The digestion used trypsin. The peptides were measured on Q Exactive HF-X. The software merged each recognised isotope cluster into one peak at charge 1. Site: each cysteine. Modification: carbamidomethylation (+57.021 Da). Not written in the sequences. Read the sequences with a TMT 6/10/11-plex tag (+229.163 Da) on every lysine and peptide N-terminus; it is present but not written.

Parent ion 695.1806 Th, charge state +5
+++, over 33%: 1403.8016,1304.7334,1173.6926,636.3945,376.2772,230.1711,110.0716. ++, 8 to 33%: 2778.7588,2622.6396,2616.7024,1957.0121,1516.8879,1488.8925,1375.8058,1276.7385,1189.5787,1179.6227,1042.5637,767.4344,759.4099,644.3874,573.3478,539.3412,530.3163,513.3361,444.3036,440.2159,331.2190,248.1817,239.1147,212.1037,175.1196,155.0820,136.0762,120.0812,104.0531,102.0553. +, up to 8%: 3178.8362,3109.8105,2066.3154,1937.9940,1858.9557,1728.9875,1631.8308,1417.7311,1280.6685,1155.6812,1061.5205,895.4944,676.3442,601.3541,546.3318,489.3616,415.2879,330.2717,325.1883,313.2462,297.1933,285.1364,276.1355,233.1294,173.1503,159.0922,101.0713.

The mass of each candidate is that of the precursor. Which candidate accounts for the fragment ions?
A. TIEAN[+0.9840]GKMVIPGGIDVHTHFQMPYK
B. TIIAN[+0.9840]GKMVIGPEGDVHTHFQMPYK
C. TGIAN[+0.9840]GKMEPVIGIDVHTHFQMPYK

The answer is A, TIEAN[+0.9840]GKMVIPGGIDVHTHFQMPYK.

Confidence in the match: very high
Identified fragments: y1 +K (376.2772), y2 +Y (539.3412), y3 +P (636.3945), y4 +M (767.4344), y5 +Q (895.4944), y6 +F (1042.5637), y7 +H (1179.6227), y8 +T (1280.6685), y9 +H (1417.7311), y11 +DV (1631.8308), y14 +GGI (1858.9557), b1 +T (331.2190), b2 +I (444.3036), b3 +E (573.3478), b4 +A (644.3874), b5 +N[+0.9840] (759.4099), b7 +GK (1173.6926), b8 +M (1304.7334), b9 +V (1403.8016), b10 +I (1516.8879), y15-H2O (1937.9940), b7-H2O (1155.6812), a8 (1276.7385), a9 (1375.8058), a10 (1488.8925), internal PG (155.0820), internal PGG (212.1037), internal HT (239.1147), internal FQ (276.1355), internal HF (285.1364), internal IPGG (325.1883), internal GK (415.2879), internal PGGID (440.2159), internal N[+0.9840]GK (530.3163), internal GKM (546.3318), internal AN[+0.9840]GK (601.3541), Q immonium (101.0713), E immonium (102.0553), M immonium (104.0531), H immonium (110.0716), F immonium (120.0812), Y immonium (136.0762), whole tag (230.1711)